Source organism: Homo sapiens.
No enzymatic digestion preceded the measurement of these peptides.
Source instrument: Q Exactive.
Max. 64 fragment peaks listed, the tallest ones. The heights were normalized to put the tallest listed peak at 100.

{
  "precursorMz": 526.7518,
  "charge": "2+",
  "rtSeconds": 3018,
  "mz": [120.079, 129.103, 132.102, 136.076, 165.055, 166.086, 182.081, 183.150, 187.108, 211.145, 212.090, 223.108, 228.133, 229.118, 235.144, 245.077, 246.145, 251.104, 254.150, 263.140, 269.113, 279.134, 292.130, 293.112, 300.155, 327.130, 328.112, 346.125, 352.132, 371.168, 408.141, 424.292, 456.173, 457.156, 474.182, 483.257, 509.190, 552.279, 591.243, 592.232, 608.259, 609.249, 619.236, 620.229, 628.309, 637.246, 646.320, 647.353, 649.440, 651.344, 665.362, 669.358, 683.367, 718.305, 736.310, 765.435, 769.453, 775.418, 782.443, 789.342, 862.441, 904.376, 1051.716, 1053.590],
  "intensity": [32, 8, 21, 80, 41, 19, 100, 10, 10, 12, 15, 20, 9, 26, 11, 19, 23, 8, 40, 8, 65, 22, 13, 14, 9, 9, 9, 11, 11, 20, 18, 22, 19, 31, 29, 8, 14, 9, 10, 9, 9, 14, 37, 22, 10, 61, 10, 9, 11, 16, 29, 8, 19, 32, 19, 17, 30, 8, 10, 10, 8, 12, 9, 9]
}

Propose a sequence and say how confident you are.
QTDEYVANL [very high]

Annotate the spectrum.
m/z 132.10: y1
m/z 246.15: y2
m/z 474.18: b4
m/z 637.25: b5
m/z 736.31: b6
m/z 228.13: y2-H2O
m/z 229.12: y2-NH3
m/z 300.16: y3-NH3
m/z 327.13: b3-H2O
m/z 328.11: b3-NH3
m/z 456.17: b4-H2O
m/z 457.16: b4-NH3
m/z 619.24: b5-H2O
m/z 718.31: b6-H2O
m/z 789.34: b7-H2O
m/z 904.38: b8-NH3
m/z 609.25: a5
m/z 346.13: internal-TDE
m/z 408.14: internal-DEY
m/z 509.19: internal-TDEY
m/z 136.08: imm. Y

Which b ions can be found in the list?
b4, b5 and b6.

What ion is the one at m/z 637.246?
The peak at m/z 637.246 comes from b5, that is, the first 5 residues (QTDEY), charge 1+.

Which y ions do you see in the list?
y1 and y2.